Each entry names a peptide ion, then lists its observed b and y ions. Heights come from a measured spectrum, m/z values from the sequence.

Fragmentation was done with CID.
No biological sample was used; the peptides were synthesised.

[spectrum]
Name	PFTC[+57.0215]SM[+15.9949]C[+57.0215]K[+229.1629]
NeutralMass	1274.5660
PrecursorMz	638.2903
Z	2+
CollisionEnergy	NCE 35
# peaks
mz 245.128, height 22, ann b2
mz 346.176, height 28, ann b3
mz 376.276, height 56, ann y1
mz 385.691, height 11, ann y4++
mz 465.706, height 28, ann y5++
mz 506.207, height 22, ann b4
mz 516.230, height 100, ann y6++
mz 536.306, height 72, ann y2
mz 589.764, height 67, ann y7++
mz 593.239, height 61, ann b5
mz 683.342, height 33, ann y3
mz 740.274, height 11, ann b6
mz 770.374, height 72, ann y4
mz 900.305, height 6, ann b7
mz 930.404, height 56, ann y5
mz 1031.452, height 78, ann y6

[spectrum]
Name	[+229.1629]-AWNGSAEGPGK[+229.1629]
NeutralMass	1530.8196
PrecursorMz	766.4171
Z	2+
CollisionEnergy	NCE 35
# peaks
mz 301.207, height 18, ann b1
mz 358.711, height 1, ann y5++
mz 376.276, height 11, ann y1
mz 433.297, height 4, ann y2
mz 487.287, height 17, ann b2
mz 530.350, height 27, ann y3
mz 587.371, height 100, ann y4
mz 601.330, height 23, ann b3
mz 616.317, height 1, ann y10++
mz 658.351, height 10, ann b4
mz 716.414, height 23, ann y5
mz 745.383, height 27, ann b5
mz 787.451, height 15, ann y6
mz 816.420, height 21, ann b6
mz 874.483, height 12, ann y7
mz 931.505, height 27, ann y8
mz 945.463, height 70, ann b7
mz 1002.484, height 22, ann b8
mz 1045.548, height 27, ann y9
mz 1099.537, height 2, ann b9
mz 1156.558, height 5, ann b10
mz 1231.627, height 23, ann y10

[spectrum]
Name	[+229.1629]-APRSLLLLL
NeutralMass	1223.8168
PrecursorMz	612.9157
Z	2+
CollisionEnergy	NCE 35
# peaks
mz 245.186, height 4, ann y2
mz 301.207, height 7, ann b1
mz 321.200, height 2, ann b4++
mz 358.270, height 2, ann y3
mz 377.742, height 3, ann b5++
mz 414.289, height 1, ann y7++
mz 434.284, height 14, ann b6++
mz 471.354, height 3, ann y4
mz 490.826, height 60, ann b7++
mz 547.368, height 100, ann b8++
mz 554.361, height 2, ann b3
mz 584.438, height 15, ann y5
mz 754.477, height 2, ann b5
mz 867.561, height 7, ann b6
mz 924.624, height 16, ann y8
mz 980.645, height 17, ann b7
mz 1093.729, height 2, ann b8

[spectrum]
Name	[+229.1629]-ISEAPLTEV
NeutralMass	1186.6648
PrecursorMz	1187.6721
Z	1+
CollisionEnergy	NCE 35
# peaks
mz 343.254, height 5, ann b1
mz 430.286, height 10, ann b2
mz 558.313, height 10, ann y5
mz 559.329, height 68, ann b3
mz 629.350, height 5, ann y6
mz 630.366, height 100, ann b4
mz 727.419, height 12, ann b5
mz 840.503, height 38, ann b6
mz 845.425, height 2, ann y8
mz 941.551, height 36, ann b7
mz 1070.593, height 70, ann b8

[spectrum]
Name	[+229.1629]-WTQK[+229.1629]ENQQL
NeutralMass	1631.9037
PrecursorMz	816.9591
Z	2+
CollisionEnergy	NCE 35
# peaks
mz 388.219, height 4, ann y3
mz 416.250, height 8, ann b1
mz 502.262, height 7, ann y4
mz 517.297, height 5, ann b2
mz 566.332, height 17, ann b5++
mz 609.338, height 3, ann y8++
mz 623.353, height 19, ann b6++
mz 631.305, height 4, ann y5
mz 645.356, height 5, ann b3
mz 687.383, height 43, ann b7++
mz 751.412, height 100, ann b8++
mz 988.562, height 7, ann y6
mz 1002.614, height 4, ann b4
mz 1116.621, height 4, ann y7
mz 1131.656, height 7, ann b5
mz 1217.669, height 17, ann y8
mz 1245.699, height 3, ann b6
mz 1373.758, height 3, ann b7

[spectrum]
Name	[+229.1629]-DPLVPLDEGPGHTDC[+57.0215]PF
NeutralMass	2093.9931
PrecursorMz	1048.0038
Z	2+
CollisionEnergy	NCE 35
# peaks
mz 345.197, height 33, ann b1
mz 423.170, height 7, ann y3
mz 442.250, height 6, ann b2
mz 494.203, height 2, ann y9++
mz 555.334, height 32, ann b3
mz 558.724, height 1, ann y10++
mz 616.238, height 1, ann y11++
mz 654.402, height 100, ann b4
mz 721.306, height 1, ann y13++
mz 728.885, height 22, ann b12++
mz 751.455, height 4, ann b5
mz 770.840, height 2, ann y14++
mz 776.303, height 5, ann y6
mz 779.409, height 14, ann b13++
mz 827.383, height 21, ann y15++
mz 833.325, height 5, ann y7
mz 836.923, height 65, ann b14++
mz 864.539, height 5, ann b6
mz 875.909, height 6, ann y16++
mz 916.938, height 72, ann b15++
mz 930.377, height 31, ann y8
mz 965.464, height 49, ann b16++
mz 979.566, height 66, ann b7
mz 987.399, height 29, ann y9
mz 1108.609, height 27, ann b8
mz 1116.442, height 23, ann y10
mz 1165.630, height 16, ann b9
mz 1231.468, height 2, ann y11
mz 1262.683, height 2, ann b10
mz 1319.704, height 17, ann b11
mz 1344.552, height 2, ann y12
mz 1441.605, height 98, ann y13
mz 1456.763, height 8, ann b12
mz 1540.674, height 5, ann y14
mz 1557.811, height 1, ann b13
mz 1672.838, height 13, ann b14
mz 1750.811, height 46, ann y16

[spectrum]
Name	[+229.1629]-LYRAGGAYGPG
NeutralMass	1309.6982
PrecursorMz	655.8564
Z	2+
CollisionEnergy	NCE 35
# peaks
mz 230.114, height 34, ann y3
mz 343.254, height 17, ann b1
mz 393.177, height 5, ann y4
mz 395.742, height 2, ann b5++
mz 403.201, height 3, ann y9++
mz 424.253, height 3, ann b6++
mz 459.772, height 16, ann b7++
mz 464.214, height 3, ann y5
mz 484.733, height 6, ann y10++
mz 506.318, height 9, ann b2
mz 521.235, height 10, ann y6
mz 541.303, height 60, ann b8++
mz 569.814, height 100, ann b9++
mz 578.257, height 22, ann y7
mz 618.340, height 41, ann b10++
mz 649.294, height 2, ann y8
mz 662.419, height 4, ann b3
mz 733.456, height 6, ann b4
mz 790.477, height 4, ann b5
mz 805.395, height 10, ann y9
mz 847.499, height 7, ann b6
mz 918.536, height 24, ann b7
mz 968.458, height 34, ann y10
mz 1081.599, height 45, ann b8
mz 1138.621, height 35, ann b9

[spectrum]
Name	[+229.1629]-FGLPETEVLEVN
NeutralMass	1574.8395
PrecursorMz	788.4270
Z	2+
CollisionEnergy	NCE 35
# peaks
mz 361.172, height 9, ann y3
mz 474.256, height 18, ann y4
mz 547.344, height 82, ann b3
mz 702.367, height 9, ann y6
mz 773.440, height 45, ann b5
mz 874.487, height 9, ann b6
mz 1003.530, height 45, ann b7
mz 1029.510, height 36, ann y9
mz 1102.598, height 100, ann b8
mz 1215.682, height 45, ann b9
mz 1344.725, height 55, ann b10

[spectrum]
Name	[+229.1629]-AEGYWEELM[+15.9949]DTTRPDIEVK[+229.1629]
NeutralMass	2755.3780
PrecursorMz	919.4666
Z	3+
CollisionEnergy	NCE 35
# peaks
mz 376.276, height 29, ann y1
mz 430.250, height 14, ann b2
mz 475.344, height 14, ann y2
mz 644.377, height 100, ann y9++
mz 717.471, height 86, ann y4
mz 832.498, height 29, ann y5
mz 896.472, height 29, ann y13++
mz 929.551, height 29, ann y6
mz 965.457, height 14, ann b6
mz 1020.465, height 71, ann b15++
mz 1094.499, height 14, ann b7
mz 1141.528, height 14, ann b17++
mz 1164.075, height 29, ann y17++

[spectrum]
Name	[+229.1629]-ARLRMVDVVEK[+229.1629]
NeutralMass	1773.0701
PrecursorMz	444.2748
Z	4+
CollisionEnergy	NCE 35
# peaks
mz 302.697, height 1, ann y3++
mz 357.881, height 100, ann b7+++
mz 376.276, height 13, ann y1
mz 390.904, height 20, ann b8+++
mz 423.927, height 34, ann b9+++
mz 429.271, height 1, ann b5++
mz 457.308, height 1, ann b2
mz 466.941, height 16, ann b10+++
mz 505.318, height 26, ann y2
mz 536.318, height 11, ann b7++
mz 585.853, height 21, ann b8++
mz 604.387, height 4, ann y3
mz 635.387, height 5, ann b9++
mz 703.455, height 11, ann y4

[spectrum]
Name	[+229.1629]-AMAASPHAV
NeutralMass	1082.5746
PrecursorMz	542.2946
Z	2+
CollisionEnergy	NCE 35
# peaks
mz 326.182, height 3, ann y3
mz 423.235, height 7, ann y4
mz 432.248, height 1, ann b2
mz 448.237, height 100, ann b7++
mz 483.755, height 87, ann b8++
mz 503.285, height 3, ann b3
mz 510.267, height 7, ann y5
mz 574.322, height 5, ann b4
mz 661.354, height 24, ann b5
mz 758.407, height 4, ann b6
mz 895.466, height 1, ann b7